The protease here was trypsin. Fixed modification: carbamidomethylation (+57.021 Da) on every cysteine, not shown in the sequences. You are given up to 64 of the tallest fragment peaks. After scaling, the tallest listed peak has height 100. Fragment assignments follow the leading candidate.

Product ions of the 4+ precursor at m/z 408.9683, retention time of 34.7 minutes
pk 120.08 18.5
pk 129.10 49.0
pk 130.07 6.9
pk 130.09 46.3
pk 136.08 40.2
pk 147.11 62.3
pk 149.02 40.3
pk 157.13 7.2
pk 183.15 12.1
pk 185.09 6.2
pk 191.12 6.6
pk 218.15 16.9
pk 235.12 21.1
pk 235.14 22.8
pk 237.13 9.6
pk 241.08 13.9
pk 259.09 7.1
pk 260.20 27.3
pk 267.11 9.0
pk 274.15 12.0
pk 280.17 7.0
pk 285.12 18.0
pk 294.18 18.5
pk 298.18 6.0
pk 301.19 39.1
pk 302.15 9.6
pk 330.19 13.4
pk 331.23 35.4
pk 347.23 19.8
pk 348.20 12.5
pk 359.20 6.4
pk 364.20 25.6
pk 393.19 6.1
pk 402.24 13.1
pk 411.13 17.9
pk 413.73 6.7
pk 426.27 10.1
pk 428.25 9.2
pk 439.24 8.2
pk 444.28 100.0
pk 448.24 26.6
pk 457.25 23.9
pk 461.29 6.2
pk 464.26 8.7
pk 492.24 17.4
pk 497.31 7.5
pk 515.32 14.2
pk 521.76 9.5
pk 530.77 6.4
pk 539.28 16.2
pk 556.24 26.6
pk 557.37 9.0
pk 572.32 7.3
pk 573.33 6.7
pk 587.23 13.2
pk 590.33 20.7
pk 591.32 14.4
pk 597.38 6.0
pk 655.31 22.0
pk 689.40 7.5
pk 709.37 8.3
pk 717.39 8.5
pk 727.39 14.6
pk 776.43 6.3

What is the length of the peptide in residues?
14 amino acid residues.

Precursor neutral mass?
By the relation M = (m/z − 1.00728) × 4, M is 1631.844 Da.

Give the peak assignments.
147.11	y1
260.20	y2
331.23	y3
235.12	b2
348.20	b3
461.29	b4
590.33	b5
727.39	b6
364.20	b6^2
413.73	b7^2
457.25	b8^2
530.77	b9^2
129.10	y1-H2O
130.09	y1-NH3
428.25	y4-NH3
330.19	b3-H2O
572.32	b5-H2O
709.37	b6-H2O
448.24	b8-H2O^2
521.76	b9-H2O^2

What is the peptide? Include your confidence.
HPLLEHVSM[Oxidation]QNALK [0.99]

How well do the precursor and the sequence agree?
Calculated m/z: 408.9686; error: -0.8 ppm.

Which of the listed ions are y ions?
y1, y2 and y3.